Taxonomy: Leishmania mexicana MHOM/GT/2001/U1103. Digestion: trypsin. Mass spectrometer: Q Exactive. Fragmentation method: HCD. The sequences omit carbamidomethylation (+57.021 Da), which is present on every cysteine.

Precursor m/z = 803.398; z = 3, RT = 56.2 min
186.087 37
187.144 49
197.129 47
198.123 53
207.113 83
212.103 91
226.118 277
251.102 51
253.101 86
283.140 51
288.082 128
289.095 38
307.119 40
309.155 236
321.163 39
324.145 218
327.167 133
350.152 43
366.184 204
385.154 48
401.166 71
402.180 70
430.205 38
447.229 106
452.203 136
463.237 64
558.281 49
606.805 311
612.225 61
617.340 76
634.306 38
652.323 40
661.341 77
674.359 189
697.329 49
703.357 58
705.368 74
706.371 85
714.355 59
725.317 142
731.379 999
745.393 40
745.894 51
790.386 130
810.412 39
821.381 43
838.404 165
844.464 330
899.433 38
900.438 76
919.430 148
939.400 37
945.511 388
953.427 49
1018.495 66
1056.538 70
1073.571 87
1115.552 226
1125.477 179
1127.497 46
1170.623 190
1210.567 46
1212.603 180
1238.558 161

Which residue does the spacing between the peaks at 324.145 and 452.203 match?
Gap 128.058: glutamine (Q), residue mass 128.059.

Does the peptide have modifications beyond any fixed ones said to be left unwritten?
Yes, deamidation on N7.

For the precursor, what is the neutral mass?
2407.172 Da, found by subtracting 1.00728 from the m/z and multiplying the difference by 3.

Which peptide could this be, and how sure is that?
1) WHQCLLN[Deamidated]GDLPQTIGGGIGQSR [99%]

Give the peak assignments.
y_4	447.229
y_6	617.340
y_7	674.359
y_8	731.379
y_9	844.464
y_10	945.511
y_11	1073.571
y_12	1170.623
b_2	324.145
b_3	452.203
b_5	725.317
b_6	838.404
b_7	953.427
b_9	1125.477
b_10	1238.558
y_4-NH3	430.205
y_8-NH3	714.355
y_11-NH3	1056.538
b_6-NH3	821.381
a_6	810.412
a_10	1210.567
int GQ	186.087
int PQ-CO	198.123
int PQ	226.118
int N[Deamidated]GD	288.082
int QC	289.095
int PQT-H2O	309.155
int PQT	327.167
int LN[Deamidated]GD	401.166
int QCL	402.180

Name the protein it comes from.
Asparagine synthetase a (LMXM_26_0830, E9AY61), residues 302 to 323.

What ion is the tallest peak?
Peak at m/z 731.379, assigned y_8: the last 8 residues (GGGIGQSR), charge 1+.